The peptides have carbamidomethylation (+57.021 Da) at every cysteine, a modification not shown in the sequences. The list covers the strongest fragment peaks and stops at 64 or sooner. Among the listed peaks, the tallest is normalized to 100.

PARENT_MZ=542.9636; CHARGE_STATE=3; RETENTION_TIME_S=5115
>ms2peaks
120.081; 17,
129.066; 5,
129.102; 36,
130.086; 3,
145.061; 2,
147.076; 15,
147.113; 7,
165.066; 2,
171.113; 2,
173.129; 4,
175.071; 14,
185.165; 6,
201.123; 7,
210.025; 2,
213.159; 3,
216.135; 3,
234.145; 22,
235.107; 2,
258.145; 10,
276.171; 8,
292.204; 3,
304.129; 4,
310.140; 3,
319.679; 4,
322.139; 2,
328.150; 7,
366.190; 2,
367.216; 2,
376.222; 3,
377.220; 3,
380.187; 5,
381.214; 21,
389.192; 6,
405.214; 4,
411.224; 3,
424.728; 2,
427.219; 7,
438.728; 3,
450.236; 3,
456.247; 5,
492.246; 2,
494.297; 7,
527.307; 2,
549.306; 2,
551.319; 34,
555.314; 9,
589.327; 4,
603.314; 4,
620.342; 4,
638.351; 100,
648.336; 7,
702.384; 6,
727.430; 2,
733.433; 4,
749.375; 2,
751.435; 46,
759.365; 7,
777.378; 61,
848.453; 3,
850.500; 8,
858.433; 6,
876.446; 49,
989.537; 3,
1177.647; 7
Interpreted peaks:
147.113	y1 +K
234.145	y2 +S
381.214	y3 +F
494.297	y4 +L
551.319	y5 +G
638.351	y6 +S
319.679	y6^2+
751.435	y7 +L
376.222	y7^2+
850.500	y8 +V
1177.647	y11 +PTE
589.327	y11^2+
175.071	b2 +SS
322.139	b3 +F
450.236	b4 +K
648.336	b6 +PT
777.378	b7 +E
389.192	b7^2+
876.446	b8 +V
438.728	b8^2+
989.537	b9 +L
129.102	y1-H2O
130.086	y1-NH3
216.135	y2-H2O
620.342	y6-H2O
367.216	y7-H2O^2+
304.129	b3-H2O
759.365	b7-H2O
380.187	b7-H2O^2+
858.433	b8-H2O
147.076	a2
848.453	a8
145.061	internal SG
171.113	internal GL
173.129	internal LS-CO
185.165	internal VL-CO
201.123	internal LS
213.159	internal VL
235.107	internal SF
258.145	internal LSG
276.171	internal FK
310.140	internal PTE-H2O
328.150	internal PTE
405.214	internal SGLF
427.219	internal PTEV
456.247	internal KPTE
120.081	imm. F
Call: SSFKPTEVLSGLFSK - 99%
Chemical formula: C75H119N17O23
Calculated mass: 1625.8665 Da
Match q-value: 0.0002
Taxon: Pristionchus pacificus
Order taken from the database: P5-T6

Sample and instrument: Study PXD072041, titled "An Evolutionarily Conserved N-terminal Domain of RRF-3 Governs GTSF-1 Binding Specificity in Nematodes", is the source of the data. The study covers Caenorhabditis briggsae and Pristionchus pacificus. Protease: trypsin. Acquired on Q Exactive Plus with HCD.